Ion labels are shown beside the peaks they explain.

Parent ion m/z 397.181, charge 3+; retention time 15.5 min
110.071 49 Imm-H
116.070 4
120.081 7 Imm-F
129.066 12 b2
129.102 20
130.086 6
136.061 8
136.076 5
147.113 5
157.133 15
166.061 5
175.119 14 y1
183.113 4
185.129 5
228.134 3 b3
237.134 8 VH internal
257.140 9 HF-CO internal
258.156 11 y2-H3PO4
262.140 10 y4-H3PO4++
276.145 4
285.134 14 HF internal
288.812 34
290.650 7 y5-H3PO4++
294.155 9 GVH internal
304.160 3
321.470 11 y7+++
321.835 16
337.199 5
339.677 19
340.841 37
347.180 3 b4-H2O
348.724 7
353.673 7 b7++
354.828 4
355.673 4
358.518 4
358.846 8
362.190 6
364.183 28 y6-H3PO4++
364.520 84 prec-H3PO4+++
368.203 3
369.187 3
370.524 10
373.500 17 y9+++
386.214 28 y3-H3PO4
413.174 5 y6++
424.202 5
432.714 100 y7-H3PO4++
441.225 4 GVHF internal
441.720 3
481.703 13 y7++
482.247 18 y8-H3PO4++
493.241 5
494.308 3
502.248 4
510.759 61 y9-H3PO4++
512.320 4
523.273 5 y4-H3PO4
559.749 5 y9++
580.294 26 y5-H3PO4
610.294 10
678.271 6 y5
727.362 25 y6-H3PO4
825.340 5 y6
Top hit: AGVHFGHQT(ph)R 99%
Chemical formula: C48H73N18O16P; Theoretical neutral mass: 1188.5190 Da; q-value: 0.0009; Protein: Small ribosomal subunit protein uS2 (rpsB, O82850); Location: 12-21; Species: Pseudomonas aeruginosa

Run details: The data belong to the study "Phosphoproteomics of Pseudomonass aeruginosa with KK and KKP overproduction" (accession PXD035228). Species sampled: Pseudomonas aeruginosa PAO1. Recorded for this sample: strain: PAO1; genotype: overexpression of pfkA-pfkB-pfpC (KKP) from pHERD20T; treatment: L-arabinose induction; medium: LB with ampicillin. The protease here was trypsin. Peptides were fragmented with HCD and the spectra were recorded on Q Exactive HF.